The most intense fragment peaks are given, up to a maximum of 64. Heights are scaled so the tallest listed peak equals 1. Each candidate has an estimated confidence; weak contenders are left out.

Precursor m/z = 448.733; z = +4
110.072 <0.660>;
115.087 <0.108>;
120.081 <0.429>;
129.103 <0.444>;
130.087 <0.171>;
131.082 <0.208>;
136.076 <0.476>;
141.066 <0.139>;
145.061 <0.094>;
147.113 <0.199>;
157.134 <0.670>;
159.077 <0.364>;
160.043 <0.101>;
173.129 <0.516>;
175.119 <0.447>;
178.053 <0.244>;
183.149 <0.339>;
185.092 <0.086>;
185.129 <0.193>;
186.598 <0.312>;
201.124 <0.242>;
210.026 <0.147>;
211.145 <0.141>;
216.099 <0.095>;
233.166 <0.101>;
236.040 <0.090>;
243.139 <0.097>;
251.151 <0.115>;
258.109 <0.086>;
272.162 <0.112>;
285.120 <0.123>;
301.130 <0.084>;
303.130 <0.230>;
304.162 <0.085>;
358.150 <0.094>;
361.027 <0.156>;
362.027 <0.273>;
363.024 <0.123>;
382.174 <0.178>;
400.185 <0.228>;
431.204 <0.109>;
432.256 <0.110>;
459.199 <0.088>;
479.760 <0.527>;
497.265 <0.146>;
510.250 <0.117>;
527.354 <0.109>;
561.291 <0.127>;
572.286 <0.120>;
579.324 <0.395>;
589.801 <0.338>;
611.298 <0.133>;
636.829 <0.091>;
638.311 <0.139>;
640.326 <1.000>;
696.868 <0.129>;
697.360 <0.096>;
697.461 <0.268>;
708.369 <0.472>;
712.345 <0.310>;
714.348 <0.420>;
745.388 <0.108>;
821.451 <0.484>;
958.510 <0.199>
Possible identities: {"TGGSPITGYHLEFKER": 0.50, "TGGSPITGYHIEFKER": 0.50}
I/L variants: identical fragment masses.
Peak assignments (top candidate):
m/z 110.072: Imm-H
m/z 120.081: Imm-F
m/z 131.082: a_2
m/z 136.076: Imm-Y
m/z 141.066: b_2-H2O
m/z 145.061: int(GS)
m/z 159.077: b_2
m/z 175.119: y_1
m/z 183.149: int(PI-CO)
m/z 185.092: int(SP)
m/z 211.145: int(PI)
m/z 216.099: b_3
m/z 251.151: int(HL)
m/z 272.162: int(ITG)
m/z 285.120: b_4-H2O
m/z 301.130: int(YH)
m/z 303.130: b_4
m/z 304.162: y_2
m/z 358.150: int(GYH)
m/z 382.174: b_5-H2O
m/z 400.185: b_5
m/z 432.256: y_3
m/z 459.199: int(TGYH)
m/z 479.760: y_7^2
m/z 497.265: y_12^3
m/z 561.291: y_8^2
m/z 579.324: y_4
m/z 589.801: y_9^2
m/z 640.326: y_10^2
m/z 696.868: y_11^2
m/z 708.369: y_5
m/z 745.388: y_12^2
m/z 821.451: y_6
m/z 958.510: y_7

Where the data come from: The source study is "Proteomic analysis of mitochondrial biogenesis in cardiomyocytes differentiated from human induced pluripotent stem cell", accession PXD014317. Species listed for the study: Homo sapiens and Mus musculus. Experimental condition: material: iPSC-derived cardiomyocytes; time: day 39 of differentiation; extract: mitochondria-enriched protein extract. The digest was prepared with trypsin. MS/MS acquired on Q Exactive.